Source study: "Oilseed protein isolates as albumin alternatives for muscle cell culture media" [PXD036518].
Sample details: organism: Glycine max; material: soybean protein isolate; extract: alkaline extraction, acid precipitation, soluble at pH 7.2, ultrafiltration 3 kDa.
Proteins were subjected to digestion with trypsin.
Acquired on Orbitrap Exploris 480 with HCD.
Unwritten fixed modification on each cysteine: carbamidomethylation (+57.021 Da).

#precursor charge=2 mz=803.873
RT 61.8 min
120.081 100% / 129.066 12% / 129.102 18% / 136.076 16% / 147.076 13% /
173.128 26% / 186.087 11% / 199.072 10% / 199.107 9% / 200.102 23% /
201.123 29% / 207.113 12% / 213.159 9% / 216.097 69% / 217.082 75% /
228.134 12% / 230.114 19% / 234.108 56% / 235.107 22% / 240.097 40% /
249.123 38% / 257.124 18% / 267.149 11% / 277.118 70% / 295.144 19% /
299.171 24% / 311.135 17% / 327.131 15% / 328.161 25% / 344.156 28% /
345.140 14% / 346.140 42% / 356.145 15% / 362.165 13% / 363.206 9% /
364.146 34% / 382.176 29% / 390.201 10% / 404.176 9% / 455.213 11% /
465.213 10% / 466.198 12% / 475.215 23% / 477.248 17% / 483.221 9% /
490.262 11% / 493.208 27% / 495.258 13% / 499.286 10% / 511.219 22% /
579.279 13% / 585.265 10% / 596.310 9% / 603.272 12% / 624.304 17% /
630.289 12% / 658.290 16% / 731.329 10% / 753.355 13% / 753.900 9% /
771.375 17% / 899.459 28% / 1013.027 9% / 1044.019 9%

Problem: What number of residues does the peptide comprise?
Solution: Peptide length = 14 residues.

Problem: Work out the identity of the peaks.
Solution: y2+ (234.108), y3+ (362.165), b2+ (277.118), b3+ (364.146), b4+ (511.219), b5+ (658.290), b6+ (771.375), y2-H2O+ (216.097), y2-NH3+ (217.082), y3-H2O+ (344.156), y3-NH3+ (345.140), y7-H2O+ (731.329), b3-H2O+ (346.140), b4-H2O+ (493.208), b6-H2O+ (753.355), a2+ (249.123), a4+ (483.221), a5+ (630.289), LS-CO internal (173.128), QA internal (200.102), LS internal (201.123), SF-CO internal (207.113), TQ internal (230.114), SF internal (235.107), QQ internal (257.124), FF-CO internal (267.149), FF internal (295.144), QAQ internal (328.161), SFF internal (382.176), SSTQ internal (404.176), SFFL internal (495.258), immonium F (120.081)

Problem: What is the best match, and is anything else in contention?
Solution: {"FESFFLSSTQAQQS": "very strong, 99%"}

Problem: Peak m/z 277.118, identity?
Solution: The signal at m/z 277.118 is annotated b2+: the first 2 residues (FE), charge 1+.

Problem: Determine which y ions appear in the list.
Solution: y2 and y3.

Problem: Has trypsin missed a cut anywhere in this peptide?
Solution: Missed cleavages: none.

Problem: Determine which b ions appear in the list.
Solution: b2, b3, b4, b5 and b6.